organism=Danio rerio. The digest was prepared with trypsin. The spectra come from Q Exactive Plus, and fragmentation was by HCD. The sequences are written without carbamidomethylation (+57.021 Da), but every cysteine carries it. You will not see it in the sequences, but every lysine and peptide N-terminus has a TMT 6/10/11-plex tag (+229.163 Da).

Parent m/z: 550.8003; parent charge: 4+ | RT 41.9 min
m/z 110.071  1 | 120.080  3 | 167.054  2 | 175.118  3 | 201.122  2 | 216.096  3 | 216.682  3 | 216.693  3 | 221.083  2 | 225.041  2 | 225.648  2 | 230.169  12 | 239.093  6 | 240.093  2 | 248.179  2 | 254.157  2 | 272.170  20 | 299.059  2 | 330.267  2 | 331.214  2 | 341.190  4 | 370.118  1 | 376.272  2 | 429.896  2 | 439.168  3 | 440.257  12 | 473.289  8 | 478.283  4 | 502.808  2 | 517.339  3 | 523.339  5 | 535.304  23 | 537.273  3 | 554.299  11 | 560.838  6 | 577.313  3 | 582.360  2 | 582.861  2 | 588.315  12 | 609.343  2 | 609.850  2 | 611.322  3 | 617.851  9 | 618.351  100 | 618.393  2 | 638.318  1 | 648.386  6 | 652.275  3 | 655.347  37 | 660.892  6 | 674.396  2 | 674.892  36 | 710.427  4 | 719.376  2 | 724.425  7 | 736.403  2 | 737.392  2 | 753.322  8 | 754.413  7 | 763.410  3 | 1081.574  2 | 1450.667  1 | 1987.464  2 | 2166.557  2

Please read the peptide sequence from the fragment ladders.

The precursor at m/z 550.8003 with charge 4+ has a neutral mass of 2199.172 Da.

From a start of water plus a proton (19.018), the y ions read from the C-terminal end:
y1 175.118: +156.100 = R
y2 272.170: +97.052 = P
y3 439.168: +166.998 = S(+79.97)
y5 652.275: +213.107 = a gap consistent with G + R, or N + V
y6 753.322: +101.047 = T
Going from the last y ion to the whole peptide (MH+): 1446.86 = a stretch of undetermined residues

b series read N-terminus first; origin at a proton (1.007):
b1 331.214: +330.207 = T with the terminal +229.16
b2 478.283: +147.069 = F
b3 535.304: +57.021 = G
b4 648.386: +113.082 = L/I
b5 763.410: +115.024 = D

Between the cleavages of b 763.410 and y 753.322, by the precursor mass: 684.45 = a stretch of undetermined residues

From these steps alone: TFGLD[684.45 Da]T[213.107 Da]S(ph)PR. Any L could be I.

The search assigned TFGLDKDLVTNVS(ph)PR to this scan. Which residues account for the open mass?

Gap 684.45 -> K(tmt)DLV (684.437)
Gap 213.107 -> NV (213.111)
Its calculated mass is 2199.171 Da, and the precursor gives 2199.172.

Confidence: almost certain, 99%
Annotation: 120.080 -> F immonium; 175.118 -> y1; 201.122 -> internal VT; 216.096 -> internal TN; 230.169 -> whole tag; 254.157 -> y2-H2O; 272.170 -> y2; 331.214 -> b1; 341.190 -> y3-H3PO4; 439.168 -> y3; 440.257 -> y4-H3PO4; 473.289 -> internal DK; 478.283 -> b2; 535.304 -> b3; 554.299 -> y5-H3PO4; 560.838 -> b6++; 588.315 -> internal DKD; 609.343 -> b7-H2O++; 609.850 -> b7-H2O++ isotope; 618.351 -> b7++; 648.386 -> b4; 652.275 -> y5; 655.347 -> y6-H3PO4; 674.892 -> b8++; 719.376 -> y10++; 724.425 -> b9++; 753.322 -> y6; 754.413 -> y7-H3PO4; 763.410 -> b5